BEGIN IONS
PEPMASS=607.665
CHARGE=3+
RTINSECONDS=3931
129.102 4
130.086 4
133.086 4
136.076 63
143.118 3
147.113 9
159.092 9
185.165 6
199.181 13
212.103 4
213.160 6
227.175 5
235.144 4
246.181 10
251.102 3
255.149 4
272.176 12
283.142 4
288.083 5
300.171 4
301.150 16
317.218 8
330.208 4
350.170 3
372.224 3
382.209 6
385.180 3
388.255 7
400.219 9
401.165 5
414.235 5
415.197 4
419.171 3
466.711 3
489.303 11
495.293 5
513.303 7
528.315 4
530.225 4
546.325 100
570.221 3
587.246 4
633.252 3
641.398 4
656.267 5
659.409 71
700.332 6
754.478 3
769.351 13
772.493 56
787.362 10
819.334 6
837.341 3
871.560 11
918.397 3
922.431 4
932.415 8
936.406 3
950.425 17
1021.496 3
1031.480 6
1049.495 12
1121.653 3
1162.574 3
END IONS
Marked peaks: y6 = 546.325, y7 = 659.409, imm(Y) = 136.076, y8 = 772.493, b8 = 950.425, internal GTAA = 301.150, internal II-CO = 199.181, b7-H2O = 769.351, b9 = 1049.495, a2 = 272.176, y9 = 871.560, y5 = 489.303, y2 = 246.181, b7 = 787.362, y1 = 147.113, imm(W) = 159.092, y3 = 317.218, b8-H2O = 932.415, y4 = 388.255, b6 = 700.332, b9-H2O = 1031.480, internal VI-CO = 185.165, internal VI = 213.160, internal DDG = 288.083, internal II = 227.175, internal LDDG = 401.165, b2 = 300.171, a8 = 922.431, b4 = 530.225, b3 = 415.197, y6-H2O = 528.315, y1-H2O = 129.102, y1-NH3 = 130.086, b5 = 587.246, y7²⁺ = 330.208, y7-H2O = 641.398, b10 = 1162.574, internal SY = 251.102, y11 = 1121.653, y8-H2O = 754.478, internal SYV = 350.170, a9 = 1021.496
Sequences that fit:
1. WLDDGLSYVIIGTAAVK [99%]
Modifications: none
Calculated monoisotopic mass: 1819.9720 Da
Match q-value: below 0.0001
Organism: Cupriavidus necator
Precursor neutral mass: 1819.973 Da

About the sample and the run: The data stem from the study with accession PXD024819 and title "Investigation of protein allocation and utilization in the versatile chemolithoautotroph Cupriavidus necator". Origin (species): Cupriavidus necator H16. Enzyme: trypsin. These are HCD spectra acquired on Q Exactive HF.